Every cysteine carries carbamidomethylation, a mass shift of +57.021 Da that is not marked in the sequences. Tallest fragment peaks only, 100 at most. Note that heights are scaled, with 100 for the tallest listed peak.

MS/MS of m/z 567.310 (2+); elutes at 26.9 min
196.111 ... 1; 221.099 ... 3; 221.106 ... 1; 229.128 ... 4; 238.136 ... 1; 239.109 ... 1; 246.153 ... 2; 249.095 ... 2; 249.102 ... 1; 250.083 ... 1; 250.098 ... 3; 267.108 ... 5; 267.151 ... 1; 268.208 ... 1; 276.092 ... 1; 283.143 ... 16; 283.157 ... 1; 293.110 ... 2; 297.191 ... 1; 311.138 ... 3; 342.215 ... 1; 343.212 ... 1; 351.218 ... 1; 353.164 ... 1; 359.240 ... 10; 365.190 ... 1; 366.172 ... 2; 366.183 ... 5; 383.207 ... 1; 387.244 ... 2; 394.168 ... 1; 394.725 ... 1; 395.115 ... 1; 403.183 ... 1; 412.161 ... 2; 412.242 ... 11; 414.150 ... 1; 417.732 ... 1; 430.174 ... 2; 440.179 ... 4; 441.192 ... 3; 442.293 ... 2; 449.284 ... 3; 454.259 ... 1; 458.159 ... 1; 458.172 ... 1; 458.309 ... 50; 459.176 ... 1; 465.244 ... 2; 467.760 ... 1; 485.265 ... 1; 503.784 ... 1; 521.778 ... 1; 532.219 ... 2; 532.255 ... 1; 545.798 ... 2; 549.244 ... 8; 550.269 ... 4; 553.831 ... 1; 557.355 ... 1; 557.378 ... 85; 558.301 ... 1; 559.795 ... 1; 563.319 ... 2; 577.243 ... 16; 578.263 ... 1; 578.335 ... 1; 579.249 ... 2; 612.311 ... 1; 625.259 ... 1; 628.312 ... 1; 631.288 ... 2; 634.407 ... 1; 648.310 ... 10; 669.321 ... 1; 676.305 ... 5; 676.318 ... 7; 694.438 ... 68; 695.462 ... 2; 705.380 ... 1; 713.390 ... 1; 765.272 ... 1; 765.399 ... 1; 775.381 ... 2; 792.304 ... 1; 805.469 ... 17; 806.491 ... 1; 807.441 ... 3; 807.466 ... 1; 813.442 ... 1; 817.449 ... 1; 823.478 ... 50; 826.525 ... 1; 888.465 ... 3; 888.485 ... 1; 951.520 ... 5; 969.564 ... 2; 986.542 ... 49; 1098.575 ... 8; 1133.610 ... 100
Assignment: FYEHVVIAR
Probability correct: 99%
Alternative assignments: none
PTMs: none | Elemental formula: C54H80N14O13 | Monoisotopic mass: 1132.6029 Da | Matched intensity: 81% | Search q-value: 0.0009 | Measured neutral mass: 1132.605 Da | Specificity: one end was not made by the enzyme | Residues the ladder does not order: A8-R9
Explained peaks:
ion	m/z
y2	246.153
y3	359.240
y4	458.309
y5	557.378
y6	694.438
y7	823.478
y7++	412.242
y8	986.542
b2	311.138
b3	440.179
b4	577.243
b5	676.305
b6	775.381
b7	888.465
y2-NH3	229.128
y3-NH3	342.215
y7-H2O	805.469
y8-NH3++	485.265
a2	283.143
a4	549.244
a5	648.310
p-H2O++	558.301
p	1133.610
internal EH	267.108
internal YE	293.110
internal YEH-H2O	412.161
internal YEH	430.174
internal HVVI	449.284
internal EHVV	465.244

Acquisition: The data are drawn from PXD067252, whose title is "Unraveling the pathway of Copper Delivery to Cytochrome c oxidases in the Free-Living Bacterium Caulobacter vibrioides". Source species: Caulobacter vibrioides NA1000. Conditions of this sample: strain: NA1000; material: whole cells. Digestion of the proteins employed trypsin. Instrument = timsTOF Pro.